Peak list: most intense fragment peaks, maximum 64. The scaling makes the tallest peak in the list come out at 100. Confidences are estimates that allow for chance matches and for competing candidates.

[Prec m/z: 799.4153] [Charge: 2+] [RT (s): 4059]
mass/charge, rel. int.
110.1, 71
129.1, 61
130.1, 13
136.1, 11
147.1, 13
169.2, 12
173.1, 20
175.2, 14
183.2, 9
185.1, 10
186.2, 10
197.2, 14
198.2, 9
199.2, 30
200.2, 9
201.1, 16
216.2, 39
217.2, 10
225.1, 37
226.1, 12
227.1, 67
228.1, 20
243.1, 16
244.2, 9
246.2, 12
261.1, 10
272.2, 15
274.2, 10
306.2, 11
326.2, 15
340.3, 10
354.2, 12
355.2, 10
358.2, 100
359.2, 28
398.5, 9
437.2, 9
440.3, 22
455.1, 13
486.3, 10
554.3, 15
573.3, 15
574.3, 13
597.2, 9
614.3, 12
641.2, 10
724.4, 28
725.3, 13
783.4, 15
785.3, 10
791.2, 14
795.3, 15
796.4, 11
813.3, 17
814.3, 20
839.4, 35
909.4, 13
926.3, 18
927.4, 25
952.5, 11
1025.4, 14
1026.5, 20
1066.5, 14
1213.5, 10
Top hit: HSETWTALVSKPEL
Confidence in the match: very strong
Other contenders: none
Modified residues: none
Monoisotopic mass: 1596.8148 Da
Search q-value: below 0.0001
Organism: Salmonella phage
Identified fragments: 197.2 [a2], 225.1 [b2], 243.1 [y2-H2O], 261.1 [y2], 326.2 [a3], 340.3 [y3-H2O], 354.2 [b3], 358.2 [y3], 359.2 [y3 iso1], 437.2 [b4-H2O], 455.1 [b4], 486.3 [y4], 573.3 [y5], 641.2 [b5], 724.4 [b6-H2O], 725.3 [b6-H2O iso1], 785.3 [y7], 795.3 [b7-H2O], 813.3 [b7], 926.3 [b8], 1025.4 [b9]

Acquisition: Organism of origin: Salmonella phage SPN3US. Enzyme used for proteolysis: trypsin. The instrument was Orbitrap Fusion Lumos. Fragments were measured at unit resolution, so match them within 0.5 m/z.